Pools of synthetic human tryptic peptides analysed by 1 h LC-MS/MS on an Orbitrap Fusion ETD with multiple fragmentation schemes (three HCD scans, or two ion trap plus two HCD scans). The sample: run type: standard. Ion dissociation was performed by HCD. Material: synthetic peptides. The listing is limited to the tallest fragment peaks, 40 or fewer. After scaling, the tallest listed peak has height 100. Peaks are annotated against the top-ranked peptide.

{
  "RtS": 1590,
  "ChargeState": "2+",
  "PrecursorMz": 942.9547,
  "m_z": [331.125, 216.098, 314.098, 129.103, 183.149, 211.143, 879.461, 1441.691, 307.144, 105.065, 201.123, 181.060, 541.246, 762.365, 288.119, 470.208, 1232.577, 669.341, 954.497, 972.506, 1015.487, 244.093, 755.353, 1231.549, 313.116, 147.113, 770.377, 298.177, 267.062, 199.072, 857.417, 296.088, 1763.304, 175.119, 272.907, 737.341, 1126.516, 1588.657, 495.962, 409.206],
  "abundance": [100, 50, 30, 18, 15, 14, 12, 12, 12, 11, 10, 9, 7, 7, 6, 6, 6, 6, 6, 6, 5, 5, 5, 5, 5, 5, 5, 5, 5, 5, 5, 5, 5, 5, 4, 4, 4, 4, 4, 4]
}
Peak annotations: 147.113 -> y(1) +K, 307.144 -> y(2) +C[Carbamidomethyl], 470.208 -> y(3) +Y, 541.246 -> y(4) +A, 669.341 -> y(5) +K, 770.377 -> y(6) +T, 857.417 -> y(7) +S, 1015.487 -> y(9) +AS, 1231.549 -> y(11) +SE, 1441.691 -> y(13) +PL, 216.098 -> b(2) +SQ, 331.125 -> b(3) +D, 129.103 -> y(1)-H2O, 1126.516 -> y(10)-H2O, 199.072 -> b(2)-NH3, 313.116 -> b(3)-H2O, 314.098 -> b(3)-NH3, 183.149 -> IP-CO internal, 201.123 -> LS internal, 211.143 -> IP internal, 244.093 -> QD internal, 288.119 -> SEA internal, 298.177 -> PLS internal
Ranking:
1. SQDIPLSEASSTKAYC[Carbamidomethyl]K	99%
Formula: C79H129N21O30S
Calculated mass: 1883.8935 Da
Matched intensity: 77%
Bond coverage: 12 of 16
Residues the ladder does not order: S1-Q2, P5-L6, S7-E8, A9-S10